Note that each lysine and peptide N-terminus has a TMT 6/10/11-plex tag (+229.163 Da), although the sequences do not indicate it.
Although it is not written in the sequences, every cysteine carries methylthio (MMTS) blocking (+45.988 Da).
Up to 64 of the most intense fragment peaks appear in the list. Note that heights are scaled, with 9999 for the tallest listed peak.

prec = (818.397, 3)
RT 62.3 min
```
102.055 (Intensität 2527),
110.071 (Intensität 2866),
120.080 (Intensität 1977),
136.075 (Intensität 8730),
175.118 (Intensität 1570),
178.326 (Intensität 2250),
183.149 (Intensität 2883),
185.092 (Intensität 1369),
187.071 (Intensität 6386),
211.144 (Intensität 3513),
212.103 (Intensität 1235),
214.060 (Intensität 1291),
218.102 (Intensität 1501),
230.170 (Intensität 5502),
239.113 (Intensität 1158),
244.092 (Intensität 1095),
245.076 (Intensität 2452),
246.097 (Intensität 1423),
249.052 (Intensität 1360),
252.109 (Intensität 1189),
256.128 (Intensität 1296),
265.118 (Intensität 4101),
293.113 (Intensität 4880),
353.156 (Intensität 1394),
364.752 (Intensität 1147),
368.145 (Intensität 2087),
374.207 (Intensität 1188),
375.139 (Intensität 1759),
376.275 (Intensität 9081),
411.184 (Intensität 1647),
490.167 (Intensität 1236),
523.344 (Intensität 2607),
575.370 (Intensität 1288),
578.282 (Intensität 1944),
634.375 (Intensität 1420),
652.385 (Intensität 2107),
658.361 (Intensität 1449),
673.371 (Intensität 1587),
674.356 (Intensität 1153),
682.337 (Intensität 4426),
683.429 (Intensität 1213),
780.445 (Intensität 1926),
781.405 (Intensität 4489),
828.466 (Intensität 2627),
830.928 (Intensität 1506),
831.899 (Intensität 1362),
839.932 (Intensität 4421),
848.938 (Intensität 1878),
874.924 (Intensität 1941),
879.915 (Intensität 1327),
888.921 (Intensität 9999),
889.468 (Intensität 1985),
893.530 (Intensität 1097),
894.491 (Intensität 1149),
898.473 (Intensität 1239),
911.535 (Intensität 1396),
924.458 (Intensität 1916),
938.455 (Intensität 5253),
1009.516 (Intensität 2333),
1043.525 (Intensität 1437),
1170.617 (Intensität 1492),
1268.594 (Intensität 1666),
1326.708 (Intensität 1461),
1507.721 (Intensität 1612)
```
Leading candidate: T[Phospho]TGIVLDSGDGVTHNVPIYEG
Confidence: 0.75
Could also be: TT[Phospho]GIVLDSGDGVTHNVPIYEG, probability 0.20
Precursor neutral mass: 2452.169 Da
Fragment annotation for the leading candidate: 102.055 imm. E; 110.071 imm. H; 136.075 imm. Y; 183.149 PI-CO internal; 187.071 y2-H2O; 211.144 PI internal; 230.170 tag ion; 239.113 TH internal; 252.109 HN internal; 265.118 YE-CO internal; 293.113 YE internal; 353.156 THN internal; 368.145 y3; 374.207 PIY internal; 411.184 b1; 578.282 y5; 682.337 b4; 683.429 b5-H3PO4; 781.405 b5; 831.899 b14²⁺; 839.932 b15-H3PO4²⁺; 879.915 b15-H2O²⁺; 888.921 b15²⁺; 889.468 b16-H3PO4²⁺; 894.491 b6; 911.535 b7-H3PO4; 938.455 b16²⁺; 1009.516 b7; 1043.525 b18²⁺; 1170.617 b10-H3PO4; 1268.594 b10; 1326.708 b12-H3PO4; 1507.721 b13-H2O

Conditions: The sample is from Mus musculus. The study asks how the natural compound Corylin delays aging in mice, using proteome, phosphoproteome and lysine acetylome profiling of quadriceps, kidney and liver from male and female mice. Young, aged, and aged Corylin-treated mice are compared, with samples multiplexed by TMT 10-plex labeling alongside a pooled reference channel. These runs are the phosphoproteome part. Recorded for this sample: strain: C57BL/6J; material: quadriceps muscle; extract: TiO2 phosphopeptide enrichment (acetyl-lysine flow-through); sex: female; mixed groups: young, aged, aged + Corylin, pooled reference. Digested with trypsin. The experiment used Orbitrap Fusion Lumos as its mass spectrometer.